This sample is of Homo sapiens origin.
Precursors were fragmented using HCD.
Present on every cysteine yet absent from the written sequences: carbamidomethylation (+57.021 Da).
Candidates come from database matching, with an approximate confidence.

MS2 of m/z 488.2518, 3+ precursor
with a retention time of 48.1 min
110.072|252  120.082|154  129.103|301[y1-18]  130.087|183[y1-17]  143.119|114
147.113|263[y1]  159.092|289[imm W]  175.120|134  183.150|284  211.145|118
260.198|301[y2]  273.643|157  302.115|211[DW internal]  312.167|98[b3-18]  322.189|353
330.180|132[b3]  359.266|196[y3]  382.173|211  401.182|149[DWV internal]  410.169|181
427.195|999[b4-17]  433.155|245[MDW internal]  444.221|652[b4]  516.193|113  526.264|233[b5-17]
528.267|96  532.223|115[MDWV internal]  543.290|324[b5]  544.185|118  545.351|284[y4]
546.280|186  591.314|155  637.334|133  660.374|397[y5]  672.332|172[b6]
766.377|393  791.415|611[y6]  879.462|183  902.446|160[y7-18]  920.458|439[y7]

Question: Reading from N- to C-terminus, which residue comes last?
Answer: The residue is lysine (K).

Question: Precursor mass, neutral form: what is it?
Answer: Mass (neutral) 1461.734 Da, computed as (m/z − 1.00728) × 3.

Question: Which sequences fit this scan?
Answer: KSNNVEMDWVLK, probability 99%

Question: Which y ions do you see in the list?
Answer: y1, y2, y3, y4, y5, y6 and y7.

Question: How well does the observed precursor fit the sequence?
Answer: The error is +3.4 ppm, given a calculated m/z of 488.2501.